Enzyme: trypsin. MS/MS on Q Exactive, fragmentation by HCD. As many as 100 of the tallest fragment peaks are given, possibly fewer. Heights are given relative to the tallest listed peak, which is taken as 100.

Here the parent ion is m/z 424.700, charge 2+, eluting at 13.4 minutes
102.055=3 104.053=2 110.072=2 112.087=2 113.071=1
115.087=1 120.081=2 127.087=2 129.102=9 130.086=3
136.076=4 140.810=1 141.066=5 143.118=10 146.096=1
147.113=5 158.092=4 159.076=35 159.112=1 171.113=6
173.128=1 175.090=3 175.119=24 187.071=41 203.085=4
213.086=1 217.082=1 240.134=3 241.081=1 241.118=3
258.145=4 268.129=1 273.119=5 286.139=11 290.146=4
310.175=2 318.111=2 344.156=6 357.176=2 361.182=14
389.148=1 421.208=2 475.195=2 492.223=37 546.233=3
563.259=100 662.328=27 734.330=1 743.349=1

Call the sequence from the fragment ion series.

Precursor m/z 424.700, charge 2+, neutral mass 847.385 Da.

From a start of water plus a proton (19.018), the y ions read from the C-terminal end:
y1 175.119: +156.101 = R
y2 290.146: +115.027 = D
y3 361.182: +71.036 = A
y4 492.223: +131.041 = M
y5 563.259: +71.036 = A
y6 662.328: +99.069 = V
Last y -> MH+ (whole peptide): 186.06 = possibly W, or A + D, or E + G (order not shown)

b-ion ladder, read starting at the N-terminus, from a single proton (1.007):
b(n) 187.071: +186.064 = possibly W, or A + D, or E + G (order not shown)
b(n) 286.139: +99.068 = V
b(n) 357.176: +71.037 = A

Combined: <gap 186.064>VAMADR. These steps give only the mass of each gap.

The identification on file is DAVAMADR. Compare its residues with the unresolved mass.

The gap of 186.064 is DA, calculated 186.064.
Its calculated mass is 847.386 Da, and the precursor gives 847.385.

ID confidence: very high, 99%
Identified fragments:
104.053	imm(M)
112.087	imm(R-NH3)
143.118	internal AV-CO
158.092	y1-NH3
159.076	a2
171.113	internal AV
175.090	internal AM-CO
175.119	y1
187.071	b2
203.085	internal AM
258.145	a3
268.129	b3-H2O
273.119	y2-NH3
286.139	b3
290.146	y2
318.111	internal MAD
344.156	y3-NH3
357.176	b4
361.182	y3
389.148	internal AMAD
475.195	y4-NH3
492.223	y4
546.233	y5-NH3
563.259	y5
662.328	y6